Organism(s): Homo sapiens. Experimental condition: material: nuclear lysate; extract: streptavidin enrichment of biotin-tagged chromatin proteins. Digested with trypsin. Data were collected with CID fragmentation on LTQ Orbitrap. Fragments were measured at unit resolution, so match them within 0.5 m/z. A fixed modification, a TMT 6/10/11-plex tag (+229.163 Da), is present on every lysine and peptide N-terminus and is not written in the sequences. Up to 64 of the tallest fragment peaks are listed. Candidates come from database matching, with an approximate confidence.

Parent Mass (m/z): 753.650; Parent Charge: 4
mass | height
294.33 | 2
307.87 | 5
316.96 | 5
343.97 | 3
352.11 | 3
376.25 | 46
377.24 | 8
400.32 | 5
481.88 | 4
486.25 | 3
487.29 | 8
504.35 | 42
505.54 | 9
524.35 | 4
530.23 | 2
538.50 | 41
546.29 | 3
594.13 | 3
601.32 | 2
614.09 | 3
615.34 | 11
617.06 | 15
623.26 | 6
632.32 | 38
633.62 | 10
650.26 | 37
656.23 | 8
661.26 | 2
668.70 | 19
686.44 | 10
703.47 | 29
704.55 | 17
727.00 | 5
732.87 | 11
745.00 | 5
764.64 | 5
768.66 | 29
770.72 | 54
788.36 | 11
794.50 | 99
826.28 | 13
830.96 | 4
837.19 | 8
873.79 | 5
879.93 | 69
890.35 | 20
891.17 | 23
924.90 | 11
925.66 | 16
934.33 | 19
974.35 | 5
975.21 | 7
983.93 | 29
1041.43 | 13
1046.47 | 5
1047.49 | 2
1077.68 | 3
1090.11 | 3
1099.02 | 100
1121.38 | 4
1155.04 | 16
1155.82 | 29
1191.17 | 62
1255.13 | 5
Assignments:
y1 +K: 376.25
y2 +Q: 504.35
y3 +Q: 632.32
y4 +A: 703.47
y7 +DDL: 1046.47
y9++ +SV: 617.06
b1++ +K: 294.33
b3++ +PD: 400.32
b4++ +Y: 481.88
b5++ +L: 538.50
b7++ +PY: 668.70
b9++ +AE: 768.66
b10++ +D: 826.28
b11++ +E: 890.35
b12++ +S: 934.33
b13++ +V: 983.93
b14++ +D: 1041.43
b15++ +D: 1099.02
b16++ +L: 1155.04
y2-H2O: 486.25
y2-NH3: 487.29
y3-NH3: 615.34
y4-NH3: 686.44
b12-H2O++: 924.90
y1 M+1: 377.24
y2 M+1: 505.54
y4 M+1: 704.55
y7 M+1: 1047.49
Likeliest peptide: KPDYLPYAEDESVDDLAQQK [99%]
Formula: C126[13C]12H214N27[15N]3O44 | Backbone bonds with an ion: 16 of 19 | Protein's organism: Homo sapiens | Precursor neutral mass: 3010.571 Da | Residues whose order the peaks leave open: P2-D3, P6-Y7, A8-E9